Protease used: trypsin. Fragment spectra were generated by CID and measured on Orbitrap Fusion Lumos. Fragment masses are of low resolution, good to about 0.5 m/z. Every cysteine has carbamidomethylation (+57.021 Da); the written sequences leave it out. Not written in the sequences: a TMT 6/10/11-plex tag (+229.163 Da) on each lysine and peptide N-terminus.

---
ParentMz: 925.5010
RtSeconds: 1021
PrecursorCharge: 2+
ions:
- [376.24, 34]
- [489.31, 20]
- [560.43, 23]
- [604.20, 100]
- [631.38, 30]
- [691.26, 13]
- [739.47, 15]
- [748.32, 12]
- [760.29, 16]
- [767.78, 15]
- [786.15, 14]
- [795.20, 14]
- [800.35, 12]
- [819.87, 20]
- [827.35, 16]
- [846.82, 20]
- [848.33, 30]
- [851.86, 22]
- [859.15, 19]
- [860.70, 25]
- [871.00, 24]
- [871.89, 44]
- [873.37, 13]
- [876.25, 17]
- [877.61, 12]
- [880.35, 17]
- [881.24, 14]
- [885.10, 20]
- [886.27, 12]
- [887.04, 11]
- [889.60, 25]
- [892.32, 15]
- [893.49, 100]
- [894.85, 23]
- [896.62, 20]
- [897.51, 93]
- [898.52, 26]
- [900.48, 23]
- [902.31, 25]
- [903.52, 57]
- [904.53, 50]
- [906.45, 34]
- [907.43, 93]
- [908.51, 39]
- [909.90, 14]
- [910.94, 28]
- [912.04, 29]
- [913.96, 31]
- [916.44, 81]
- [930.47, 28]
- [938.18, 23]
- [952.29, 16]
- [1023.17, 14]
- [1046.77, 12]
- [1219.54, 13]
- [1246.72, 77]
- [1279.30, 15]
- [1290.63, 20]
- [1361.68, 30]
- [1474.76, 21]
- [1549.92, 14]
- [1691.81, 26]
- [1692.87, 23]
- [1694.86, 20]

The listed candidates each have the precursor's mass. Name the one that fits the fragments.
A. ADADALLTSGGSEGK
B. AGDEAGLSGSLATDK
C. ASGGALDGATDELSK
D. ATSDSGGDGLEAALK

Answer: D

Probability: 0.99
Fragment assignments: 376.24 is y1, 489.31 is y2 or b3, 560.43 is y3, 604.20 is b4, 631.38 is y4, 691.26 is b5, 748.32 is b6, 760.29 is y5, 873.37 is y6, 902.31 is b8-H2O, 916.44 is p-H2O^2, 930.47 is y7, 1219.54 is b11, 1246.72 is y11, 1290.63 is b12, 1361.68 is y12, 1474.76 is b14, 1549.92 is y14